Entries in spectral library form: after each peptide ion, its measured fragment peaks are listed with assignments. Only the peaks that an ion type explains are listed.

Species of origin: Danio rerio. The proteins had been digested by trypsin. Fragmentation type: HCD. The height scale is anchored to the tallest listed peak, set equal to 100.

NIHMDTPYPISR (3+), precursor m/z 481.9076
* 158.093=5 y1-NH3
* 175.120=48 y1
* 200.140=6 a2
* 236.648=19 y4^2
* 245.125=6 y2-NH3
* 262.152=10 y2
* 298.177=25 int. PIS
* 347.183=4 b3-H2O
* 365.194=14 b3
* 375.236=16 y3
* 454.277=5 y4-H2O
* 455.258=5 y4-NH3
* 472.289=100 y4
* 496.235=5 b4
* 611.262=11 b5
* 635.354=7 y5
* 684.315=4 a6
* 694.299=17 b6-H2O
* 712.310=32 b6
Confidence: 99%

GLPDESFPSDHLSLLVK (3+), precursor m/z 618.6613
* 171.113=21 b2
* 246.182=32 y2
* 300.120=7 int. PSD
* 314.099=29 int. DES-H2O
* 314.209=6 int. LSL
* 332.110=24 int. DES
* 342.131=42 int. PDE
* 359.266=10 y3
* 405.266=16 y7^2
* 429.161=21 int. PDES
* 472.352=6 y4
* 550.264=9 int. PSDHL
* 554.823=87 y10^2
* 559.383=27 y5
* 561.959=54 y15^3
* 576.231=16 int. PDESF
* 628.358=24 y11^2
* 637.297=8 int. PSDHLS
* 671.875=8 y12^2
* 672.468=21 y6
* 727.389=10 y13-H2O^2
* 736.397=13 y13^2
* 793.908=24 y14^2
* 809.527=22 y7
* 842.436=7 y15^2
* 924.553=9 y8
* 1011.588=26 y9
* 1090.626=8 y10-H2O
* 1108.640=100 y10
* 1255.712=8 y11
Confidence: 99%